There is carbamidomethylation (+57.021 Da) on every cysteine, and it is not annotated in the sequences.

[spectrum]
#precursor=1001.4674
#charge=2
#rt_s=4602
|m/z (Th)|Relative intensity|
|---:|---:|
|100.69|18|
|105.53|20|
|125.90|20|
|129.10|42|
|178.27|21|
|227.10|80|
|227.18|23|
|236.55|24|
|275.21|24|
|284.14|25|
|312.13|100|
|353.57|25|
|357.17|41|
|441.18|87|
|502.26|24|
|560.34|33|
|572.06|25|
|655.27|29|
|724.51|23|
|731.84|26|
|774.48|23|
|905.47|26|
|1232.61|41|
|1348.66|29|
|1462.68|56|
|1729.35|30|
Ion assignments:
* 275.21 = y2
* 560.34 = y5
* 1462.68 = y13
* 731.84 = y13^2
* 312.13 = b2
* 441.18 = b3
* 655.27 = b5
* 129.10 = y1-18
* 284.14 = a2
* 227.10 = int(PE)
Top candidate: (+27.99)-WPEVDDDSIEDLGEVKK (unlikely)
Neutral mass: 2000.920 Da

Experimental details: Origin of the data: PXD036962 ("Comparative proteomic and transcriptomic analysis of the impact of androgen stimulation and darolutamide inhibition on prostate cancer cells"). In terms of species, the sample is from Homo sapiens. The sample: strain: VCaP; material: prostate cancer cell line. For digestion, trypsin was used. Setup: Q Exactive Plus, HCD.